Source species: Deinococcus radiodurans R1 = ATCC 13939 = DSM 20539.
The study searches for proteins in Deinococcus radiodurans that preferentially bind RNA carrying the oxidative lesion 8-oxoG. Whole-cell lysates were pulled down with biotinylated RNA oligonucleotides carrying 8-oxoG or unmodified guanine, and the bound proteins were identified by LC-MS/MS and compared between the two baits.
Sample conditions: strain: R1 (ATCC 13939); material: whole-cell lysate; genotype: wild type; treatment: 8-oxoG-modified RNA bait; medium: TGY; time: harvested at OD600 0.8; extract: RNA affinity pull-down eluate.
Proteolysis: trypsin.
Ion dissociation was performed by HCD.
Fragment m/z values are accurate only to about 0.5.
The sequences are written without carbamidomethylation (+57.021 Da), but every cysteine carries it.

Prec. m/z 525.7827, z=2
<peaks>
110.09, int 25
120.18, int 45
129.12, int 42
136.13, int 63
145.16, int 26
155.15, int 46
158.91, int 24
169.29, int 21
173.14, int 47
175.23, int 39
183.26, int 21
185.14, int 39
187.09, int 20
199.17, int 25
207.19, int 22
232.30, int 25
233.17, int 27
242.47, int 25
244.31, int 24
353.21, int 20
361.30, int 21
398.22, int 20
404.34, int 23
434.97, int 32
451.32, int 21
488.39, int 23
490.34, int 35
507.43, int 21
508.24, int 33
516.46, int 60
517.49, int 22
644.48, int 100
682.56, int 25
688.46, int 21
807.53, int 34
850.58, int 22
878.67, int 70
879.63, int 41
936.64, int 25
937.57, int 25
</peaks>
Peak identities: y1 = 175.23, y4 = 516.46, y5 = 644.48, y6 = 807.53, y6^2 = 404.34, y7 = 878.67, y8^2 = 490.34, b2 = 173.14, b3 = 244.31, b2-H2O = 155.15, a2 = 145.16, immonium Y = 136.13, y4+i = 517.49, y7+i = 879.63
Assignment: ATAYQLLDR, probability 99%
Formula: C46H75N13O15
Error: +0.3 ppm
Intensity explained: 48%
Backbone bonds with an ion: 6 of 8
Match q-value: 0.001
Organism: Deinococcus radiodurans
Stretches of unproven order: L6-D8